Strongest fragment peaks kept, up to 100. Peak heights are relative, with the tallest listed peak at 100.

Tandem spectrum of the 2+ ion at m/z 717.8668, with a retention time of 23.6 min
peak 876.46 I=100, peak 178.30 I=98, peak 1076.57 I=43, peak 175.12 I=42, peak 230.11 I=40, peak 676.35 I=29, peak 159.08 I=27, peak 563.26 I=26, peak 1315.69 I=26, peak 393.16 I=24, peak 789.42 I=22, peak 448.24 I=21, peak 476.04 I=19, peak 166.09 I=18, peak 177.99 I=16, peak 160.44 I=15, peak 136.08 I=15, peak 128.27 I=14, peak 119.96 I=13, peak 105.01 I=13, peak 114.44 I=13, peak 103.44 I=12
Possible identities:
* TGAESISLLDLC(cam)R, probability 99%
Calculated monoisotopic mass: 1433.7184 Da
Mass error: +0.4 ppm
Bond coverage: 9 of 12
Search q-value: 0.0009
Neutral mass: 1433.719 Da
Peak identities: 876.46 [y7]; 1076.57 [y9]; 175.12 [y1]; 230.11 [b3]; 676.35 [y5]; 159.08 [b2]; 563.26 [y4]; 789.42 [y6]; 448.24 [y3]

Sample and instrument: Species of origin: Xenopus laevis. Sample details: material: egg extract replicating chromatin; fraction: band 06. Protease: trypsin. Measured on Orbitrap Fusion Lumos.